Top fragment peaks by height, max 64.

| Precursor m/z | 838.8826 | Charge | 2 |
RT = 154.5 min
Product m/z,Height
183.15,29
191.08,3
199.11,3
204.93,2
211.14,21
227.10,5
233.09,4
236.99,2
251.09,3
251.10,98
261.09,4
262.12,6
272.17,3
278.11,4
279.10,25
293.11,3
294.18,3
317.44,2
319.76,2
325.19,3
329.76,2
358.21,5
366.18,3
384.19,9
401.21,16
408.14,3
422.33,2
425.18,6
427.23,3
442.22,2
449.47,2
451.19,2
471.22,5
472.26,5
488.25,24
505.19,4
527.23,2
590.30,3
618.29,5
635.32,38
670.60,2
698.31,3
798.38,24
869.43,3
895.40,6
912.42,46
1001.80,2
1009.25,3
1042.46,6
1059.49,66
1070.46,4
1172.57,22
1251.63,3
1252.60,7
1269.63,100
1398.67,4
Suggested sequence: DYEPLFNYFSPER
How sure: 99%
Calculated monoisotopic mass: 1675.7518 Da | Matched intensity: 89% | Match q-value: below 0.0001 | Protein: Isoleucine--tRNA ligase (ileS, Q8KFL5) | Protein positions: 297-309 | Organism: Chlorobaculum tepidum
Peak identities: 1269.63 is y10; 251.10 is a2; 1059.49 is y8; 912.42 is y7; 635.32 is y5; 183.15 is int. PL-CO; 279.10 is b2; 798.38 is y6; 488.25 is y4; 1172.57 is y9; 211.14 is int. PL; 401.21 is y3; 384.19 is y3-NH3; 1252.60 is y10-NH3; 262.12 is int. FN; 425.18 is int. FNY; 895.40 is y7-NH3; 1042.46 is b8; 227.10 is int. EP; 358.21 is int. PLF; 471.22 is y4-NH3; 472.26 is int. PLFN; 261.09 is b2-H2O; 1398.67 is y11; 505.19 is b4; 278.11 is int. NY; 199.11 is int. EP-CO; 293.11 is int. YE; 408.14 is b3

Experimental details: Taxonomy: Chlorobaculum tepidum TLS. Experimental condition: material: whole cell lysate; time: 20 hours post incubation. Proteins were cut into peptides with trypsin. The fragments were produced by HCD.